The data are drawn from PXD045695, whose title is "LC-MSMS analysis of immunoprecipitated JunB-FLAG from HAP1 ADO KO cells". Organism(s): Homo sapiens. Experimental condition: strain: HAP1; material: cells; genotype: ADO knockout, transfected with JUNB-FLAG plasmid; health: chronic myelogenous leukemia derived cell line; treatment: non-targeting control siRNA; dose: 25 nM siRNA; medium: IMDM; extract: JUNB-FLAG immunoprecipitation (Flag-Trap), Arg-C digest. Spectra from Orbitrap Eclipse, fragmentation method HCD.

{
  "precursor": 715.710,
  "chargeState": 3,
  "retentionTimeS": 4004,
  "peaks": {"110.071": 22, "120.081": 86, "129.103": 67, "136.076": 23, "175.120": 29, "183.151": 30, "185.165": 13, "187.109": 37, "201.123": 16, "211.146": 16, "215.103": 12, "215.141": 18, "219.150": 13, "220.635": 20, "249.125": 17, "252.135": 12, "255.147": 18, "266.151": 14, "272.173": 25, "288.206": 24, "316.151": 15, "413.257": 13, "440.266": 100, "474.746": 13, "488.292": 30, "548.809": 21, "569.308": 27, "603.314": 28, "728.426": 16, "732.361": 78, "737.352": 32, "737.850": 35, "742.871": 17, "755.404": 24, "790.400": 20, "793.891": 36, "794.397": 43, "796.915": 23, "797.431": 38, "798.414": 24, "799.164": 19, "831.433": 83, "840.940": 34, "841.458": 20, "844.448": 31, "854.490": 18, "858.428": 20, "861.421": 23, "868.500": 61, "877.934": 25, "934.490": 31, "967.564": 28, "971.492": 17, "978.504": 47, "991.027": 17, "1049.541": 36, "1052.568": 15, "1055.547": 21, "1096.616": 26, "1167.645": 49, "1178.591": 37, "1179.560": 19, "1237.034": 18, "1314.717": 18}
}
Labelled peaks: 120.08 [imm(F)], 175.12 [y1], 215.14 [a2], 288.21 [y2], 488.29 [y4], 548.81 [b9²⁺], 603.31 [y5], 732.36 [y6], 755.40 [b6], 831.43 [y7], 868.50 [b7], 967.56 [b8], 978.50 [y8], 1049.54 [y9], 1096.62 [b9], 1167.65 [b10], 1178.59 [y10], 1314.72 [b11]
ID: IEERLNLVEAFVEDAELR
Confidence: secure, 99%
PTMs: none
Monoisotopic mass: 2144.1113 Da
Intensity explained: 39%
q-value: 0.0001
From protein: DNA mismatch repair protein Msh2 (MSH2, P43246)
Location: 356-373
Precursor neutral mass: 2144.108 Da